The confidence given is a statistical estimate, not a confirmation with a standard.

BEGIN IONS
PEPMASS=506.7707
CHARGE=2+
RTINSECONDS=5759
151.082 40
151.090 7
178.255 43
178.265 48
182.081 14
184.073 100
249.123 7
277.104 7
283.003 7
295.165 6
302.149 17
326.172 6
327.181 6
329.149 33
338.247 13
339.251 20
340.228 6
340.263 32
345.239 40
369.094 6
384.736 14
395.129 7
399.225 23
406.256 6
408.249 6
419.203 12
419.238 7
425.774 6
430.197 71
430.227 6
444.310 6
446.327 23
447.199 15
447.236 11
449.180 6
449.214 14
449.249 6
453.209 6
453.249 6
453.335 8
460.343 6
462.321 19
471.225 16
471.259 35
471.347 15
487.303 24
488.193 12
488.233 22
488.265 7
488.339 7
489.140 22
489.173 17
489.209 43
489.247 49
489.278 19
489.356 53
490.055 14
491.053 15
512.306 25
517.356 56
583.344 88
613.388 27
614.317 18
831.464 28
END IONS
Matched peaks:
182.081,y1
329.149,y2
430.197,y3
614.317,y5
399.225,b4
512.306,b5
583.344,b6
831.464,b8
Possible sequences:
1) GLLDLATFY (99%)
Formula: C49H73N9O14
Explained intensity: 22%
Cleavages seen: 5 of 8
Species: Homo sapiens

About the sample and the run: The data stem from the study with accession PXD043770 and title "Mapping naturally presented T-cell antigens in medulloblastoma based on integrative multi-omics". Origin (species): Homo sapiens. The sample: material: brain tumor tissue; clinical group: medulloblastoma; extract: HLA class I immunoprecipitation (W6/32). Enzyme field: none; sample not digested. The spectra come from Orbitrap Fusion Lumos, and fragmentation was by CID.